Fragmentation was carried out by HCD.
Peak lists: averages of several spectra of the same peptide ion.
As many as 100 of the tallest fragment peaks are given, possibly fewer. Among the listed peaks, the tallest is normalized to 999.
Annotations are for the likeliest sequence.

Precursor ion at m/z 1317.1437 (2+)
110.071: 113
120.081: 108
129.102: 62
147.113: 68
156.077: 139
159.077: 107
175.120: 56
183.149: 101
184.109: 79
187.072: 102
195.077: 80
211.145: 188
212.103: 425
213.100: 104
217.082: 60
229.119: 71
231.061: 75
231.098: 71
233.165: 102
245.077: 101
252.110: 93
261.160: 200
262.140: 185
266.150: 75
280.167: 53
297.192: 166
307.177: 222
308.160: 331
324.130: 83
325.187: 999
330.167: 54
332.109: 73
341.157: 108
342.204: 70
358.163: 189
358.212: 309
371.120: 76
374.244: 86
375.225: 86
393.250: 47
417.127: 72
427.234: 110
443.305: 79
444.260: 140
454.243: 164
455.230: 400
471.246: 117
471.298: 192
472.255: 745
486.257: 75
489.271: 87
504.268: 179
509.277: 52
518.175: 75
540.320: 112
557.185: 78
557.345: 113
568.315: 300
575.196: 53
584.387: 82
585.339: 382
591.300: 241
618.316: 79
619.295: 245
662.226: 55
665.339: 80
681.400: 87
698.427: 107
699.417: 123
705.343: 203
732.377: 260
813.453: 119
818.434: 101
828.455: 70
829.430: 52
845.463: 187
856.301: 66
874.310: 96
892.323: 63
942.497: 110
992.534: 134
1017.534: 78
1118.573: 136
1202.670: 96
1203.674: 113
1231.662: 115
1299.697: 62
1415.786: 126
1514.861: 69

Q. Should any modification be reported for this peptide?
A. Yes, this peptide carries deamidation on N3.

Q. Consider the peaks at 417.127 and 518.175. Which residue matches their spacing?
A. A difference of 101.048 is observed; it matches threonine (T), residue mass 101.048.

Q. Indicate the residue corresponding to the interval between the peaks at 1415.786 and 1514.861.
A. The residue matching the gap of 99.075 is valine (V), residue mass 99.068.

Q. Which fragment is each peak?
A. y1 +H (156.077); y2 +G (213.100); y3 +Q (341.157); y4 +L (454.243); y5 +H (591.300); y6 +N (705.343); y7 +I (818.434); y9 +AQ (1017.534); y10 +T (1118.573); y11 +L (1231.662); y13 +AL (1415.786); y14 +V (1514.861); b2 +DA (187.072); b4 +N(+0.98)D (417.127); b5 +T (518.175); b6 +G (575.196); b7 +S (662.226); b9 +TE (892.323); y3-NH3 (324.130); y15-NH3(2+) (813.453); b6-H2O (557.185); b9-H2O (874.310); a2 (159.077); int TEV (330.167); int N(+0.98)DT (332.109); int AQIN (427.234); immonium H (110.071)

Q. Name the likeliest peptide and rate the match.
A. DAN(+0.98)DTGSTEVQVALLTAQINHLQGH
Probability correct: 0.99

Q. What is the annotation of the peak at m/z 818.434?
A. m/z 818.434: y7, the last 7 residues (INHLQGH), charge 1+.

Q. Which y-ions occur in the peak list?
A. y1, y2, y3, y4, y5, y6, y7, y9, y10, y11, y13 and y14.